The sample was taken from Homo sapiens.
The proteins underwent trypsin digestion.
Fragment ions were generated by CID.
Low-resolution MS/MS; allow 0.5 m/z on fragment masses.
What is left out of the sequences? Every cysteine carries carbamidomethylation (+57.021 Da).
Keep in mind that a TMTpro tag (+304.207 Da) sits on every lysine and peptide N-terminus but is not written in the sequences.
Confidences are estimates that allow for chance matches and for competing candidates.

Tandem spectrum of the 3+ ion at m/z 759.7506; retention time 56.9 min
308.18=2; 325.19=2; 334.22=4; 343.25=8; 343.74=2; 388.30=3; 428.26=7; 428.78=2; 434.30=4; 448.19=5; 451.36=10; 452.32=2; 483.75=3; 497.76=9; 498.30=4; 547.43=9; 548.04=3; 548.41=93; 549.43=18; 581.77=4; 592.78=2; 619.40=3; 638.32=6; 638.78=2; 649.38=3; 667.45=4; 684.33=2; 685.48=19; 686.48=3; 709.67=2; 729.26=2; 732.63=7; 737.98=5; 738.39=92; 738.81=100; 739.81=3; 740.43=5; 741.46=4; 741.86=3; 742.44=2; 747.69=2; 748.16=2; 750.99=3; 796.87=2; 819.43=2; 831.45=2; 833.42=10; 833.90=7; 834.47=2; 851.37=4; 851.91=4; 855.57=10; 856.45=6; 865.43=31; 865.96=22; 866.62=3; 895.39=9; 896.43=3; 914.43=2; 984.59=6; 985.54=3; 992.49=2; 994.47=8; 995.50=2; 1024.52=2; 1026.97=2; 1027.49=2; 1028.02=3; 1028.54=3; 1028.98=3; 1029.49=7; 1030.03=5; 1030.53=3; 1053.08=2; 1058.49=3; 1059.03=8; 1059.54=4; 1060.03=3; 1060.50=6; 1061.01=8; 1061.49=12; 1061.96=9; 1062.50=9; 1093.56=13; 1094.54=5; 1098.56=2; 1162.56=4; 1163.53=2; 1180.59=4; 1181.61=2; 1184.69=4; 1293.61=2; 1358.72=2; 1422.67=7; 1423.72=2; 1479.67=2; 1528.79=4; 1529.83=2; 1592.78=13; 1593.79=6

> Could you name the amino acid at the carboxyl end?
K, that is, lysine.

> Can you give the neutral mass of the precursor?
That works out to 2276.230 Da: (m/z − 1.00728) × 3.

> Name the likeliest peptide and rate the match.
EQGM[Oxidation]EVVSIEGIHPK, probability 0.99

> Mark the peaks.
451.36 [y1] | 548.41 [y2] | 685.48 [y3] | 343.25 [y3^2+] | 855.57 [y5] | 984.59 [y6] | 1184.69 [y8] | 619.40 [b3] | 895.39 [b5] | 994.47 [b6] | 497.76 [b6^2+] | 1093.56 [b7] | 547.43 [b7^2+] | 1180.59 [b8] | 1293.61 [b9] | 1422.67 [b10] | 1479.67 [b11] | 740.43 [b11^2+] | 1592.78 [b12] | 865.43 [b13^2+] | 667.45 [y3-18] | 1162.56 [b8-18] | 738.39 [a4] | 452.32 [y1 isotope] | 686.48 [y3 isotope] | 896.43 [b5 isotope] | 985.54 [y6 isotope] | 995.50 [b6 isotope] | 1094.54 [b7 isotope] | 1181.61 [b8 isotope] | 1423.72 [b10 isotope] | 1593.79 [b12 isotope]

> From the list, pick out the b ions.
b3, b5, b6, b7, b8, b9, b10, b11, b12 and b13.

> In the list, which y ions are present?
y1, y2, y3, y5, y6 and y8.

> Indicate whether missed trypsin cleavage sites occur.
No missed sites.